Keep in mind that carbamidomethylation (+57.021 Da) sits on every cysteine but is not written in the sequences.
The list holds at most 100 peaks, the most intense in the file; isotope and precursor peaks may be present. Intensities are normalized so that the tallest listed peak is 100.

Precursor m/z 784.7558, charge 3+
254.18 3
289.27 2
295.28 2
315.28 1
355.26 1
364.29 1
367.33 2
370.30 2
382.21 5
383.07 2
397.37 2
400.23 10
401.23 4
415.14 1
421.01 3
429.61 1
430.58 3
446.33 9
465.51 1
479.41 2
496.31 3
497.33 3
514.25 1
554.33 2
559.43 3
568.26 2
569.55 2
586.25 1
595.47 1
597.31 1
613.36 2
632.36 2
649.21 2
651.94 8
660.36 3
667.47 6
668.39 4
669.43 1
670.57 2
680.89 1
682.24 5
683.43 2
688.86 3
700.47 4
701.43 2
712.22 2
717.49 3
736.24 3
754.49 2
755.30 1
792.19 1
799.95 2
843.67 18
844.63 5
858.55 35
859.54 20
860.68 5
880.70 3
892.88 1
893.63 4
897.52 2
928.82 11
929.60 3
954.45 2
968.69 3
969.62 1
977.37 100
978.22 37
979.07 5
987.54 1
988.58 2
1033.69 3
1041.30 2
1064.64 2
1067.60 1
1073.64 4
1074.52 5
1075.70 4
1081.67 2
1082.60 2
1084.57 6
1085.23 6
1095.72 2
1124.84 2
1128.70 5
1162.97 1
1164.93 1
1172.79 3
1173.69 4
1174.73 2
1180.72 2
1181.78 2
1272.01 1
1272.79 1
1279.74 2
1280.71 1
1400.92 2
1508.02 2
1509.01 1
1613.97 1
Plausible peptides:
1. PSSQPAVSQAGAVVSKPTTLPSSR (prob. 99%)
PTMs: none
Molecular formula: C100H170N30O35
Explained intensity: 54%
Bonds covered: 14 of 23
Ions assigned:
  446.33 y4+
  559.43 y5+
  660.36 y6+
  858.55 y8+
  1073.64 y10+
  1172.79 y11+
  700.47 y14++
  843.67 y17++
  928.82 y19++
  977.37 y20++
  1041.30 y21++
  1084.57 y22++
  400.23 b4+
  497.33 b5+
  667.47 b7+
  754.49 b8+
  1081.67 b12+
  1279.74 b14+
  254.18 b3-H2O+
  382.21 b4-H2O+
  401.23 b4+ isotope
  859.54 y8+ isotope
  1280.71 b14+ isotope

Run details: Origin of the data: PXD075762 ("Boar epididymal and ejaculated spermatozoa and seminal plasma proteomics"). The sample derives from Sus scrofa domesticus. The protease here was trypsin. These are CID spectra acquired on LTQ Orbitrap Velos. Fragment m/z values are accurate only to about 0.5.